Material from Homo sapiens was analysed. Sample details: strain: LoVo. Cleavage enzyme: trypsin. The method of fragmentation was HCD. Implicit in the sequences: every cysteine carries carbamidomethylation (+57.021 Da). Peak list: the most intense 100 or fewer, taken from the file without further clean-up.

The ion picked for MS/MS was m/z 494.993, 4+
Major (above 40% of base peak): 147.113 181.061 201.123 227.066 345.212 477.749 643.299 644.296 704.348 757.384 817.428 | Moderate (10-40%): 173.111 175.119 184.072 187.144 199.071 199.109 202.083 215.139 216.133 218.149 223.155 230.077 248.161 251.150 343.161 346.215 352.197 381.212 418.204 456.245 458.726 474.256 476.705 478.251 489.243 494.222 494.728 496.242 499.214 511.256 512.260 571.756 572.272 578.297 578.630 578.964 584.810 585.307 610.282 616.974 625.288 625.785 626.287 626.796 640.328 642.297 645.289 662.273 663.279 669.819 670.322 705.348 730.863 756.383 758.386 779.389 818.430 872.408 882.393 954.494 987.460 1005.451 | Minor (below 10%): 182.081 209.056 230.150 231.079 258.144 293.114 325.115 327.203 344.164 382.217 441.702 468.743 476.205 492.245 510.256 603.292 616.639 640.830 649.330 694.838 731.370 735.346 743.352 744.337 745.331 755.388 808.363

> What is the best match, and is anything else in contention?
EDGSKYETIHLTEEPTK, firm, 99%

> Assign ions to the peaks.
147.113 y1
173.111 y3^2
227.066 b2-H2O
230.150 y2-H2O
248.161 y2
327.203 y3-H2O
345.212 y3
346.215 y3 M+1
352.197 internal TIH
456.245 y4-H2O
468.743 y8-H2O^2
474.256 y4
477.749 y8^2
478.251 y8^2 M+1
499.214 b5-H2O
571.756 b10-H2O^2
578.297 y15^3
578.630 y15^3 M+1
578.964 y15^3 M+2
584.810 y10^2
585.307 y10^2 M+1
603.292 y5
616.639 y16^3
616.974 y16^3 M+1
640.328 y11-H2O^2
640.830 y11-H2O^2 M+1
649.330 y11^2
662.273 b6-H2O
663.279 b6-H2O M+1
704.348 y6
705.348 y6 M+1
730.863 y12^2
731.370 y12^2 M+1
743.352 b13-H2O^2
808.363 b14-NH3^2
817.428 y7
818.430 y7 M+1
954.494 y8
1005.451 b9-H2O

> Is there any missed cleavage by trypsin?
missed=1; after K5.

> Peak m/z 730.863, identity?
Ion y12^2 is the peak at m/z 730.863: the last 12 residues (YETIHLTEEPTK), charge 2+.